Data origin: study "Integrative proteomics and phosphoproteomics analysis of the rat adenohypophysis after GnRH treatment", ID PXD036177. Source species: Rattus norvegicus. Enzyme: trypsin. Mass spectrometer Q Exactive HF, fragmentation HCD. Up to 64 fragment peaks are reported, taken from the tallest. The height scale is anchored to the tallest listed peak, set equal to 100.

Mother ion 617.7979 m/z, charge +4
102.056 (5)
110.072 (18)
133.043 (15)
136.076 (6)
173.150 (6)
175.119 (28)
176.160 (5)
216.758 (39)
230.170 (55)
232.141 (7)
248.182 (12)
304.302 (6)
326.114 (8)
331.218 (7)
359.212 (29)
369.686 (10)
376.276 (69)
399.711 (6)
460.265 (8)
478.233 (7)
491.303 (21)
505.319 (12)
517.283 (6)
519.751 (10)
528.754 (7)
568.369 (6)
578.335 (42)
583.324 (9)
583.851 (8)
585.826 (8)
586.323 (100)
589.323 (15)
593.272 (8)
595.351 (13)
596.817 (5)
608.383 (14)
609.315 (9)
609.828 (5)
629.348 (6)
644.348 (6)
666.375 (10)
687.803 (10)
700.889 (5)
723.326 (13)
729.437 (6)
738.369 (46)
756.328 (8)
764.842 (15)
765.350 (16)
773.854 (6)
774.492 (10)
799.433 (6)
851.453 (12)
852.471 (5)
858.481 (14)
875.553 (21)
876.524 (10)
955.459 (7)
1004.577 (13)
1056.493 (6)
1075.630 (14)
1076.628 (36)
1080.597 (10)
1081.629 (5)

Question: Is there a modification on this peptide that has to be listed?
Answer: The answer is yes: a TMT 6/10/11-plex tag on the N-terminus, carbamidomethylation on C5, oxidation on M8, carbamidomethylation on C15 and a TMT 6/10/11-plex tag on K18.

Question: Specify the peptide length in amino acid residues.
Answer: 18 residues in total.

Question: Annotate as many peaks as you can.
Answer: y1 at 376.276, y2 at 491.303, y3 at 578.335, y4 at 738.369, y4 2+ at 369.686, y5 at 851.453, b3 at 595.351, b4 at 666.375, b6 at 955.459, b6 2+ at 478.233, b7 at 1056.493, b7 2+ at 528.754, b10 2+ at 687.803, b11 2+ at 723.326, b12 2+ at 773.854, b7-H2O 2+ at 519.751, b8-H2O 2+ at 593.272, b12-H2O 2+ at 764.842, imm(E) at 102.056, imm(H) at 110.072, imm(C(cam)) at 133.043, tag ion at 230.170, b12-H2O 2+ isotope at 765.350

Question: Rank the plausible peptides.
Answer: (tmt)-HLDAC(cam)ETM(ox)GNATAIC(cam)SDK(tmt), confident, 99%